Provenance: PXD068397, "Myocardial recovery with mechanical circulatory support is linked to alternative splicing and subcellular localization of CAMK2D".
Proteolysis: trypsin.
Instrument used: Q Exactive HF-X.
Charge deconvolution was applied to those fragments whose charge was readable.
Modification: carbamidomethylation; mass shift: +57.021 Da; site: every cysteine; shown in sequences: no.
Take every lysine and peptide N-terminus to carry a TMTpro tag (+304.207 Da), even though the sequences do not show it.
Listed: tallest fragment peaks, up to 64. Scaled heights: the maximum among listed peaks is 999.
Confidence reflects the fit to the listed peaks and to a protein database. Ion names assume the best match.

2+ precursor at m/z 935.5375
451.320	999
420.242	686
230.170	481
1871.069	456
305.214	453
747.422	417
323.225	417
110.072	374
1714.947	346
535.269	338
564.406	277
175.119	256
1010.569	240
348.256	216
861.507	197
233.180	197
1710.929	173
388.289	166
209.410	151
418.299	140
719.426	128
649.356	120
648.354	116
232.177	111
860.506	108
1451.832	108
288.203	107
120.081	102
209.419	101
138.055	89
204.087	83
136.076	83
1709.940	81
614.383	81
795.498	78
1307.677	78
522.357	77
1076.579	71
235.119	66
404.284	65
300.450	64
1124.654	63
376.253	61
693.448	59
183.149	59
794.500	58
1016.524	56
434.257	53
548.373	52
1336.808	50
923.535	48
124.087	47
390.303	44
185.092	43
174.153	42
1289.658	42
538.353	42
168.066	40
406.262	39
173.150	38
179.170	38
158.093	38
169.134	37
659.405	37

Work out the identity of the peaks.
451.320 (y1) | 564.406 (y2) | 693.448 (y3) | 794.500 (y4) | 923.535 (y5) | 1010.569 (y6) | 420.242 (b1) | 535.269 (b2) | 648.354 (b3) | 747.422 (b4) | 860.506 (b5) | 1076.579 (b7) | 659.405 (y9-H2O++) | 719.426 (a4) | 305.214 (cleaved tag)

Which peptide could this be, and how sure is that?
1) N[Deamidated]DLVISETELK [almost certain]

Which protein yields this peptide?
Adenylyl cyclase-associated protein 2 (CAP2, P40123), residues 341 to 351.

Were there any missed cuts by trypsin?
Missed sites: 0.

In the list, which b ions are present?
b1, b2, b3, b4, b5 and b7.

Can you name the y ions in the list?
y1, y2, y3, y4, y5 and y6.